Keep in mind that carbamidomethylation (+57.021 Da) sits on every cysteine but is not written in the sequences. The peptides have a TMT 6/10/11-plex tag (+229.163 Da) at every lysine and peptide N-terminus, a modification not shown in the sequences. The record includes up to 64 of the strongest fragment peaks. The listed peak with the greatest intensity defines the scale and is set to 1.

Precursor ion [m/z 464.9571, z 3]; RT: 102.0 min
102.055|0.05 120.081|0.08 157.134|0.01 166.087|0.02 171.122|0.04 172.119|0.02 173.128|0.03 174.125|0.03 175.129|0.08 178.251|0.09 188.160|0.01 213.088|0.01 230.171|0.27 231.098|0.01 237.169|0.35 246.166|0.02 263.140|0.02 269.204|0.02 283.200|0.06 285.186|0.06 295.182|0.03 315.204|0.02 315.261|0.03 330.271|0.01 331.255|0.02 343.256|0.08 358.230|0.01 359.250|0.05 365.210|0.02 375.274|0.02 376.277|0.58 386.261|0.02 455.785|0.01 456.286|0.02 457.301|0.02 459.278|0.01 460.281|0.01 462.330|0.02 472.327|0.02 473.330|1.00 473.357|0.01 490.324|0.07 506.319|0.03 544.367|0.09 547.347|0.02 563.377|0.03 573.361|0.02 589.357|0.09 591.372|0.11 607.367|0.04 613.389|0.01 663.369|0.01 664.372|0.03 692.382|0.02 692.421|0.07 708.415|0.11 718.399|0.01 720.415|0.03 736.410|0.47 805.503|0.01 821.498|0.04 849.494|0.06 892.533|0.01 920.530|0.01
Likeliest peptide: YIVDLSPK, 80%; or something unlisted, 20%
Measured neutral mass: 1391.849 Da
Assigned peaks: y2+ 473.33, y1+ 376.28, y2++ 237.17, intact tag 230.17, a4+ 692.42, y1-NH3+ 359.25, b4+ 720.42, b2+ 506.32, b6+ 920.53, precursor-NH3+++ 459.28, a6+ 892.53

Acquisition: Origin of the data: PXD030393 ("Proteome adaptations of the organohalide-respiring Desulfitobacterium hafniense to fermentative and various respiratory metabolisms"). Species of origin: Desulfitobacterium hafniense DCB-2. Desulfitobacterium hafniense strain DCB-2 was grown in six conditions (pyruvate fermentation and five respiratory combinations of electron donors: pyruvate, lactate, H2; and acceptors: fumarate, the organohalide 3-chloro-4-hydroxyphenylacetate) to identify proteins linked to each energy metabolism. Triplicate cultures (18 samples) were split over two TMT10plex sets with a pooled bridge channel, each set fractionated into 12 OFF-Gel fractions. Sample details: strain: DCB-2; material: cells; extract: OFF-Gel peptide fraction; fraction: 03. Digestion protease: trypsin. The fragmentation method was HCD, and the measurements were made on Orbitrap Fusion Lumos.